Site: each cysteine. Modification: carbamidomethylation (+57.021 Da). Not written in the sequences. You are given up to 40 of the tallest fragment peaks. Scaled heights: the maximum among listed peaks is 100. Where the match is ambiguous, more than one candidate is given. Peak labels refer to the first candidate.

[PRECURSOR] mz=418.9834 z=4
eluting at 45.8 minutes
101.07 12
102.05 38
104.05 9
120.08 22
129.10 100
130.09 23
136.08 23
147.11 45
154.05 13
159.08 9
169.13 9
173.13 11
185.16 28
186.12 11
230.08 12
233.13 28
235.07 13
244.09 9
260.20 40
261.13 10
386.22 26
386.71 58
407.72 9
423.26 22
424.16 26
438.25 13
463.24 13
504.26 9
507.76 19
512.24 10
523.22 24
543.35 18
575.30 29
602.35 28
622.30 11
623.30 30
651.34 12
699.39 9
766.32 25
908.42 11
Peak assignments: 129.10 y1-H2O+; 147.11 y1+; 260.20 y2+; 102.05 E immonium; 130.09 y1-NH3+; 423.26 y8++; 543.35 y5+; 230.08 b2+
Match: DNIEKEVSSKPSVIK, probability 45%; alternatively DNIEKEVSSKPSVLK, probability 45%
The sequence fits with Ile and with Leu.
Precursor neutral mass: 1671.904 Da

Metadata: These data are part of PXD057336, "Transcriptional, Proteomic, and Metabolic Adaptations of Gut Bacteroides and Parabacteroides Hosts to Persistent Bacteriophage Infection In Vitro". Digestion protease: trypsin. The instrument in this experiment was Orbitrap Exploris 480; ions were fragmented by HCD.